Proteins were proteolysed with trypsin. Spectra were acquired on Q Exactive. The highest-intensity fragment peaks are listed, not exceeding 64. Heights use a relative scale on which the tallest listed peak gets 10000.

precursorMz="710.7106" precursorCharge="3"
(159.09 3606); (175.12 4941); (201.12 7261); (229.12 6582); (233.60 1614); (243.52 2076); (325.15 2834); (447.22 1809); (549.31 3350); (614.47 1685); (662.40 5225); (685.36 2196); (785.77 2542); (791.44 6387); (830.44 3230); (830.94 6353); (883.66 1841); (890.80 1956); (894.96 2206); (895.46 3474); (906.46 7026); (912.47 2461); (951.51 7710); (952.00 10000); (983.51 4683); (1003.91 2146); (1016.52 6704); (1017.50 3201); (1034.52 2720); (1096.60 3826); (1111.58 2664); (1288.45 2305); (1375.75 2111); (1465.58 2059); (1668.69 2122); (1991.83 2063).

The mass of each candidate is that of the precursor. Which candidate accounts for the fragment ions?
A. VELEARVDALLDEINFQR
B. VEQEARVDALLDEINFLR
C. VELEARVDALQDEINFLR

Answer: C
Matched b and y ions: 9 for A, 8 for B and 13 for C.

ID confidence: 99%
Peak assignments: 175.12 is y1 | 201.12 is a2 | 229.12 is b2 | 549.31 is y4 | 662.40 is y5 | 791.44 is y6 | 830.44 is y14²⁺ | 830.94 is y14²⁺ iso1 | 894.96 is y15²⁺ | 895.46 is y15²⁺ iso1 | 906.46 is y7 | 912.47 is b8 | 951.51 is y16²⁺ | 952.00 is y16²⁺ iso1 | 983.51 is b9 | 1016.52 is y8-H2O | 1017.50 is y8-NH3 | 1034.52 is y8 | 1096.60 is b10